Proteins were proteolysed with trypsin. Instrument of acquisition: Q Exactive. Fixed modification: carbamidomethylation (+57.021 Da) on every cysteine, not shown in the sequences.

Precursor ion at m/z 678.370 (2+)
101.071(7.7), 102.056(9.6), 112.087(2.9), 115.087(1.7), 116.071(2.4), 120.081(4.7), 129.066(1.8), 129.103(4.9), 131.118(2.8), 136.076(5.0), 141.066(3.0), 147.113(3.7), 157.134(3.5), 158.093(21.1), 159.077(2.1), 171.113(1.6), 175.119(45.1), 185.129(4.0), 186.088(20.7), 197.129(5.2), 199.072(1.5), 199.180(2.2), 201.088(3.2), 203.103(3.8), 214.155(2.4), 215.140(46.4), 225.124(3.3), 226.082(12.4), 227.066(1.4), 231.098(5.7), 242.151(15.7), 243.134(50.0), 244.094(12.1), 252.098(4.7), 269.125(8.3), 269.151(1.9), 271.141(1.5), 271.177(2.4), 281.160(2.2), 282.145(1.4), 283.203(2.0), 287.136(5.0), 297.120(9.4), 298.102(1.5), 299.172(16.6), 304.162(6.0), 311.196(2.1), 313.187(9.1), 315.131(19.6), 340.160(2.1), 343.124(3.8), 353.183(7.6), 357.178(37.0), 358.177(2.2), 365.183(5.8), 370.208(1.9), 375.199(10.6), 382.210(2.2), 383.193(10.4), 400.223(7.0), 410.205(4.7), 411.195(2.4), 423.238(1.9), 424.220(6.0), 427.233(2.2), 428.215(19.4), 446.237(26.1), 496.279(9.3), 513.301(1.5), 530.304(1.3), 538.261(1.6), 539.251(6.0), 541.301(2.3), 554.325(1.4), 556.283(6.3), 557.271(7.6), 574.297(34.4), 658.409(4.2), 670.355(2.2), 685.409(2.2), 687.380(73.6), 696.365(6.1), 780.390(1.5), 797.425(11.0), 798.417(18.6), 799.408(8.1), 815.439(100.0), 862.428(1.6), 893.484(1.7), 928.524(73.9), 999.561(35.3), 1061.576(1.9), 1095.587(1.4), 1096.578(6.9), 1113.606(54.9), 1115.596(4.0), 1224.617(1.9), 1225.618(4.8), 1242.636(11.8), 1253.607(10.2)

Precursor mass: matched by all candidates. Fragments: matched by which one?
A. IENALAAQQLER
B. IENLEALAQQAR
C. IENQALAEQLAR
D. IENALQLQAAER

(D)
Matching the b and y ions to the spectrum gives 11 for A, 6 for B, 8 for C and 15 for D.

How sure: 99%
Identified fragments: 101.07 = Q immonium, 102.06 = E immonium, 112.09 = R-NH3 immonium, 157.13 = AL-CO internal, 158.09 = y1-NH3, 175.12 = y1, 185.13 = AL internal, 186.09 = NA internal, 201.09 = AE internal, 214.16 = LQ-CO internal, 215.14 = a2, 225.12 = b2-H2O, 226.08 = EN-H2O internal, 242.15 = LQ internal, 243.13 = b2, 244.09 = EN internal, 271.14 = QAA internal, 287.14 = y2-NH3, 297.12 = ENA-H2O internal, 299.17 = NAL internal, 304.16 = y2, 313.19 = ALQ internal, 315.13 = ENA internal, 357.18 = b3, 358.18 = y3-NH3, 370.21 = QLQ internal, 375.20 = y3, 400.22 = a4, 410.21 = b4-H2O, 427.23 = NALQ internal, 428.22 = b4, 446.24 = y4, 513.30 = a5, 541.30 = b5, 556.28 = y5-H2O, 557.27 = y5-NH3, 574.30 = y5, 670.36 = y6-NH3, 687.38 = y6, 797.43 = y7-H2O, 798.42 = y7-NH3, 815.44 = y7, 893.48 = b8-NH3, 928.52 = y8, 999.56 = y9, 1095.59 = y10-H2O, 1096.58 = y10-NH3, 1113.61 = y10, 1225.62 = y11-NH3, 1242.64 = y11